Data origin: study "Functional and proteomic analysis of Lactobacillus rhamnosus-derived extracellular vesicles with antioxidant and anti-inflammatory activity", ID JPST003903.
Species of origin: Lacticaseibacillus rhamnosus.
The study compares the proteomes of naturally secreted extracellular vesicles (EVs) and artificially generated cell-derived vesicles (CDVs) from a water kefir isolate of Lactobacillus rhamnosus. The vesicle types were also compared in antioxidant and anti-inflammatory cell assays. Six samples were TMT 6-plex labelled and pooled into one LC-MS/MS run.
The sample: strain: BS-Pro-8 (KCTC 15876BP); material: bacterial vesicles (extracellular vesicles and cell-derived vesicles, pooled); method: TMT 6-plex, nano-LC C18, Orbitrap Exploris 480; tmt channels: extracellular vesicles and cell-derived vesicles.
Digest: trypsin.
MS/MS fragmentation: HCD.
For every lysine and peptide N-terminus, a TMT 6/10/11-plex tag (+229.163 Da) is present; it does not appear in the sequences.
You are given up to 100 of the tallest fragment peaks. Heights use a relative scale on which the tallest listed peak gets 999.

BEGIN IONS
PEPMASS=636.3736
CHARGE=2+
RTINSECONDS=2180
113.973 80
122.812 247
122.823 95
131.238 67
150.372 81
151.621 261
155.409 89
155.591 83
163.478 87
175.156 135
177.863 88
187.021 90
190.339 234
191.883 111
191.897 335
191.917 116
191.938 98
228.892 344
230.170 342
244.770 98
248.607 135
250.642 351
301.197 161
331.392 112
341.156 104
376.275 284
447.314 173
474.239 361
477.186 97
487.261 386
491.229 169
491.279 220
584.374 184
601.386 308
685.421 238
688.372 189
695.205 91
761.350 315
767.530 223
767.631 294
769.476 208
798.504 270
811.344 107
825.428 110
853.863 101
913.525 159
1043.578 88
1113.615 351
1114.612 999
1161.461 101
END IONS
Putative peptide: EDITHAK
Certainty: 99%
Monoisotopic mass: 1270.7287 Da; Bonds covered: 6 of 6; From protein: Adenylosuccinate synthetase (purA, A0AAX0K710); Species: Lacticaseibacillus rhamnosus; Residues whose order the peaks leave open: none
Matched peaks:
y1	376.28
y2	447.31
y3	584.37
y4	685.42
y5	798.50
y6	913.53
b2	474.24
b4	688.37
b5	825.43
intact tag	230.17